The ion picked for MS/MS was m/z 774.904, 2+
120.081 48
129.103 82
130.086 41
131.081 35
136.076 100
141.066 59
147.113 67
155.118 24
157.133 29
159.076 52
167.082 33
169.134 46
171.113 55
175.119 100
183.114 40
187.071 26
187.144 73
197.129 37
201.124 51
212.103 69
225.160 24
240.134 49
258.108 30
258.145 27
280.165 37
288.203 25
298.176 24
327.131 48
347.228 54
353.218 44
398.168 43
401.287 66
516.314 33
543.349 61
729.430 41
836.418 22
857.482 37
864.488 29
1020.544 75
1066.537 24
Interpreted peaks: 175.119 is y1, 136.076 is imm. Y, 1020.544 is y8, 212.103 is b3-H2O, 401.287 is y3, 141.066 is b2-H2O, 159.076 is b2, 327.131 is b4-H2O, 398.168 is b5-H2O, 729.430 is y6, 857.482 is y7, 131.081 is a2, 516.314 is y4, 258.108 is int(ADA), 187.071 is int(AD), 288.203 is y2
Top hit: GTADAIYQNVDIIR
Estimated probability: 99%
Modifications: none | Elemental formula: C67H109N19O23 | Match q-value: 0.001
Likely also present: LGVTLSDTGYPVTVK, 2+, precursor 775.43. Ions: 147.113 is y1, 171.113 is b2, 347.228 is y3, 543.349 is y5, 864.488 is y8, 1066.537 is y10

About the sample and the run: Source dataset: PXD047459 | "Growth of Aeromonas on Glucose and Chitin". Organisms in this study: Aeromonas bestiarum and Aeromonas rivuli. Sample conditions: strain: DSM 13956; material: culture supernatant (secretome); medium: M9 minimal medium with amorphous chitin 0.5 g/L. Peptides were generated by digestion with trypsin. These are HCD spectra acquired on Q Exactive HF.